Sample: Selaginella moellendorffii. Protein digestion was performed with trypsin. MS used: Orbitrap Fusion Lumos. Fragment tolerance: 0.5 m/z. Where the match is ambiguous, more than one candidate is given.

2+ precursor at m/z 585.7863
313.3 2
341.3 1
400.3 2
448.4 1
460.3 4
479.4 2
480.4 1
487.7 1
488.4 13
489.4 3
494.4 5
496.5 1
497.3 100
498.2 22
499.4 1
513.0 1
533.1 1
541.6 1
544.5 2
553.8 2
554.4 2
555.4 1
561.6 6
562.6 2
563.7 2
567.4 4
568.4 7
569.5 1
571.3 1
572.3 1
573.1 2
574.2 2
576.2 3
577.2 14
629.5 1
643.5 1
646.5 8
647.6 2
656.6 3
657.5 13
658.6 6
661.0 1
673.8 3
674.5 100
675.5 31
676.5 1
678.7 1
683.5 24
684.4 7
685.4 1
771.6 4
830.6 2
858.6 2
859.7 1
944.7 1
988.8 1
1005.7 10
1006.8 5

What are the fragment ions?
400.3 is y3+, 497.3 is y4+, 683.5 is y5+, 488.4 is b4+, 674.5 is b5+, 771.6 is b6+, 858.6 is b7+, 1005.7 is b8+, 656.6 is b5-H2O+, 657.5 is b5-NH3+, 646.5 is a5+, 577.2 is p-H2O++, 489.4 is b4+ isotope, 498.2 is y4+ isotope, 658.6 is b5-NH3+ isotope, 675.5 is b5+ isotope, 684.4 is y5+ isotope, 859.7 is b7+ isotope, 1006.8 is b8+ isotope

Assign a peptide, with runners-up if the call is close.
LLNFWPSM(ox)F (99%)

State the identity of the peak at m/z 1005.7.
The signal at m/z 1005.7 is annotated b8+: the first 8 residues (LLNFWPSM), charge 1+.

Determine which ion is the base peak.
The peak at m/z 497.3 is y4+: the last 4 residues (PSMF), charge 1+.